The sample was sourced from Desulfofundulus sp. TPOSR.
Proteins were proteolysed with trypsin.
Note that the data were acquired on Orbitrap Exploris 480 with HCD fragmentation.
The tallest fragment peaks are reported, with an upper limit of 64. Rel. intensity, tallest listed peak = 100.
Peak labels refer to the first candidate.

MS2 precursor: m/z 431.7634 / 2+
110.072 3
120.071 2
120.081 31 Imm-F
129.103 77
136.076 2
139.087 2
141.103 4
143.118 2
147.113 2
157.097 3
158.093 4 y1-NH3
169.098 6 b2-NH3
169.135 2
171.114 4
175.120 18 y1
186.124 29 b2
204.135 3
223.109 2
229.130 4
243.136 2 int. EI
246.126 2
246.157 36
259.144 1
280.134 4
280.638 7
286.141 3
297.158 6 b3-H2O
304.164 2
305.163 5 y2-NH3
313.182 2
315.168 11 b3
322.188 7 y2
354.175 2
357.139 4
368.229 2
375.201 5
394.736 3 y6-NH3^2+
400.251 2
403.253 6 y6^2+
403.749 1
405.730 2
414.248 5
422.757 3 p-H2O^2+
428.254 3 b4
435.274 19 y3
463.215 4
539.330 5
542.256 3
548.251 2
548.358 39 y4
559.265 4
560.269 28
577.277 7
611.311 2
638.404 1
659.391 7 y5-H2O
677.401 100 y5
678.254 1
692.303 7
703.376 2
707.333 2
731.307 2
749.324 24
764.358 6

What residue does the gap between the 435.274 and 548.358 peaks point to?
It works out to 113.084, which fits leucine or isoleucine (L/I) (residue mass 113.084).

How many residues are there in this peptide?
A total of 7 residues.

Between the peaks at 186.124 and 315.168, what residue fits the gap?
That is a gap of 129.044, so it matches glutamate (E) (residue mass 129.043).

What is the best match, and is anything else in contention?
1. GKEIIFR (very high)

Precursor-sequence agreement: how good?
Theoretical m/z = 431.7609, thus error = +5.8 ppm.

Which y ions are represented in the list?
y1, y2, y3, y4, y5 and y6.

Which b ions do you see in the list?
b2, b3 and b4.